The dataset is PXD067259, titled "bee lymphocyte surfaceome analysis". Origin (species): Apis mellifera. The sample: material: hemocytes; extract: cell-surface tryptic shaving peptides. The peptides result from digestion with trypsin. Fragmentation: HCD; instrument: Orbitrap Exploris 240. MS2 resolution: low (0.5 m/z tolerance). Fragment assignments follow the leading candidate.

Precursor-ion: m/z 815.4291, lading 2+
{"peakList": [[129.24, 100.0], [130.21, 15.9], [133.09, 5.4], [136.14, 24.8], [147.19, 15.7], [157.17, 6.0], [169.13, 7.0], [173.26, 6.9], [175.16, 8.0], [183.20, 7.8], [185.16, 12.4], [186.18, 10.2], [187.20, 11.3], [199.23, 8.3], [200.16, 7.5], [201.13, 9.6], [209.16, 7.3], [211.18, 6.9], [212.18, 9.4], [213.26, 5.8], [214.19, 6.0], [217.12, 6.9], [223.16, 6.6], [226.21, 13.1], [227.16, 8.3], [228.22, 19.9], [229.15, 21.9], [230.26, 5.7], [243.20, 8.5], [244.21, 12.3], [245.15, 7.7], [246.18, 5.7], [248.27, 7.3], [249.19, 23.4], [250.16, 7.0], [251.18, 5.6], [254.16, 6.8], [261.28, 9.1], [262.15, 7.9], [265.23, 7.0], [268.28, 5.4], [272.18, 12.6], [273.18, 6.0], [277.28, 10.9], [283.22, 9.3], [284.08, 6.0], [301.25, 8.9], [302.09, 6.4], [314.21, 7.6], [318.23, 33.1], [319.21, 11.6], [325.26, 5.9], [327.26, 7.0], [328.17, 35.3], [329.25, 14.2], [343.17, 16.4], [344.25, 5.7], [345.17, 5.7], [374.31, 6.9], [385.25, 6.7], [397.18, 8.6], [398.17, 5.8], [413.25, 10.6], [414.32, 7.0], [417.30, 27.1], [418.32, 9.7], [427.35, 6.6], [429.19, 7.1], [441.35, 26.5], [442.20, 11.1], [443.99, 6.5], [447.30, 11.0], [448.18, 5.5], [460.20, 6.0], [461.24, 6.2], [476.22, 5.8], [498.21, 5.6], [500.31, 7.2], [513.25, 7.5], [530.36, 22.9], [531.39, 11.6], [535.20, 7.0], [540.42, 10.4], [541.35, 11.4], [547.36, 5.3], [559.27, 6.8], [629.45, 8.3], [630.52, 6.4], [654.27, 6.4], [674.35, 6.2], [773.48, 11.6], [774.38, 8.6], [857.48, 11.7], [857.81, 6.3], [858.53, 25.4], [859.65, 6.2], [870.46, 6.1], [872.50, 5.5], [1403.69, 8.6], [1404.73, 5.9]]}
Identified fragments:
129.24: y(1)-H2O
147.19: y(1)
211.18: b(2)-NH3
228.22: b(2)
243.20: y(2)-H2O
244.21: y(2)-NH3
261.28: y(2)
301.25: y(3)-NH3
318.23: y(3)
325.26: b(3)-H2O
343.17: b(3)
417.30: y(4)
418.32: y(4)+i
427.35: b(4)-NH3
513.25: y(5)-NH3
530.36: y(5)
541.35: b(5)-H2O
559.27: b(5)
629.45: y(6)
674.35: b(6)
773.48: b(7)
857.48: y(8)
870.46: b(8)
Proposed sequence: VKDTDDVPMVLVGNK (confidence 99%)
Elemental formula: C70H120N18O24S
Calculated mass: 1628.8444 Da
Mass error: -0.4 ppm
Matched intensity: 34%
Bonds covered: 12 of 14
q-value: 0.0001
Measured neutral mass: 1628.844 Da